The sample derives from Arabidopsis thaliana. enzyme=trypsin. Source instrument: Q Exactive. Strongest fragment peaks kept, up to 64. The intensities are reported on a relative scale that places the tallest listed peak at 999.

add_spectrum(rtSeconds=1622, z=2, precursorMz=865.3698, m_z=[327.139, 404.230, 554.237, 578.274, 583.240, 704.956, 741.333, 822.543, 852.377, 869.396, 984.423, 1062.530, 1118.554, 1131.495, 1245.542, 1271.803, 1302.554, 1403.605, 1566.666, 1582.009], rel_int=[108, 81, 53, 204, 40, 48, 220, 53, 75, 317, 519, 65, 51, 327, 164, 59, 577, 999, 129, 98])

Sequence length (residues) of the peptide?
Its length is 13 residues.

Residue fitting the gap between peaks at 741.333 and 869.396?
Peak-to-peak difference 128.063; matches glutamine (Q), residue mass 128.059.

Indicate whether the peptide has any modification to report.
Yes. To be listed: propionamide on C10.

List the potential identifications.
YYTGNFDQYC(pam)QTR
ID confidence: highly likely, 90%
Next best: none in contention

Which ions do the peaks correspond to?
1403.605 -> y11; 1302.554 -> y10; 984.423 -> y7; 1131.495 -> y8; 869.396 -> y6; 741.333 -> y5; 578.274 -> y4; 1245.542 -> y9; 1566.666 -> y12; 327.139 -> b2; 404.230 -> y3; 852.377 -> y6-NH3

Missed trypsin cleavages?
Missed cleavages: none.

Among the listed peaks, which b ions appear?
b2.